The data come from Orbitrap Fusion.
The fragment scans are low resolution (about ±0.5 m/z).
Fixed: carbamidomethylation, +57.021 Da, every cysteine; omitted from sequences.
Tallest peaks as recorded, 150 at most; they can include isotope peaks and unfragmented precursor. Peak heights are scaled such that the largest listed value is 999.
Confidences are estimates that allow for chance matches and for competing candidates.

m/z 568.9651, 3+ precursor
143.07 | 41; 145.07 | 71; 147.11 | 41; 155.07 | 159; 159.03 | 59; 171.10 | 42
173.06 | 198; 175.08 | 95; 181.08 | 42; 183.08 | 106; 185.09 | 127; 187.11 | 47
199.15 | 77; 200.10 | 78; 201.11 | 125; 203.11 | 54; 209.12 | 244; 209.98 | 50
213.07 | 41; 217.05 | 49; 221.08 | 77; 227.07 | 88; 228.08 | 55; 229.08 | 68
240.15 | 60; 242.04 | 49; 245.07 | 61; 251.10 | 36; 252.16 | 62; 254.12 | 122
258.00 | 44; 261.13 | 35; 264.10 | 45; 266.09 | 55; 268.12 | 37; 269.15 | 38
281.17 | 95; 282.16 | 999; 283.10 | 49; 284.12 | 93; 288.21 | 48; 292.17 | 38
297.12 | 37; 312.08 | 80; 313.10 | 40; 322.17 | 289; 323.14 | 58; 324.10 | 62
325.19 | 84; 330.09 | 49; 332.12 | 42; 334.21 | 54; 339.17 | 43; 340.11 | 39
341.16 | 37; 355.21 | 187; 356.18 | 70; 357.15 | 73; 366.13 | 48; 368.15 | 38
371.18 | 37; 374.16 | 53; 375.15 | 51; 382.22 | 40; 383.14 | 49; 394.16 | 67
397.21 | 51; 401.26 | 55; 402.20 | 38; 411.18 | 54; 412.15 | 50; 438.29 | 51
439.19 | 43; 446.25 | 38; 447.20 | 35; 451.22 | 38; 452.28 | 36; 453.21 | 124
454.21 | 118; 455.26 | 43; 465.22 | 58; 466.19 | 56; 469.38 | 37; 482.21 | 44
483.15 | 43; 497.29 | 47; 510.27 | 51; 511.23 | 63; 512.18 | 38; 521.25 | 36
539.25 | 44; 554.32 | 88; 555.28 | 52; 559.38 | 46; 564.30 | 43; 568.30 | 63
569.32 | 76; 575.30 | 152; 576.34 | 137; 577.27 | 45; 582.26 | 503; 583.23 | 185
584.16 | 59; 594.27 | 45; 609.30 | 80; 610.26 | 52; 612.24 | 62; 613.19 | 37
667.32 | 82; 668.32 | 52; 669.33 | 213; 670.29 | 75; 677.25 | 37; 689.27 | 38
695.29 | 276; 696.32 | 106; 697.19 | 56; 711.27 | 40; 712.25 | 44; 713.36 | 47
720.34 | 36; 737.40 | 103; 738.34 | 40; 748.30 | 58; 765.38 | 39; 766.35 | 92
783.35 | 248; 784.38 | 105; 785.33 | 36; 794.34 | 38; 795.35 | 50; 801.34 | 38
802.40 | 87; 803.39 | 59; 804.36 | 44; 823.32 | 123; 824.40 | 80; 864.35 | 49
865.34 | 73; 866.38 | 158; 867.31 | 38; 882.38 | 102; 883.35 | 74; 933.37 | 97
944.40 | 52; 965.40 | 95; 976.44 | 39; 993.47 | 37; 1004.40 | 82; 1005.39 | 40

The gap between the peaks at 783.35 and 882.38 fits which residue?
The gap amounts to 99.03; the matching residue is valine (V) at residue mass 99.07.

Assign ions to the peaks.
155.07 y1 | 181.08 a2 | 209.12 b2 | 227.07 b4++ | 284.12 y2 | 322.17 b3 | 355.21 y3 | 453.21 b4 | 454.21 y4 | 455.26 y4 iso1 | 582.26 b5 | 583.23 b5 iso1 | 669.33 y7 | 670.29 y7 iso1 | 695.29 b6 | 696.32 b6 iso1 | 766.35 y8-NH3 | 783.35 y8 | 784.38 y8 iso1 | 823.32 b7 | 824.40 b7 iso1 | 882.38 y9 | 883.35 y9 iso1

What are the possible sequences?
AHLMEIQVNGGTVAEK[+8.0142]
Match confidence: almost certain, 99%
Other candidates: none close

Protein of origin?
Large ribosomal subunit protein uL3 (RPL3, P39023), residues 178 to 193.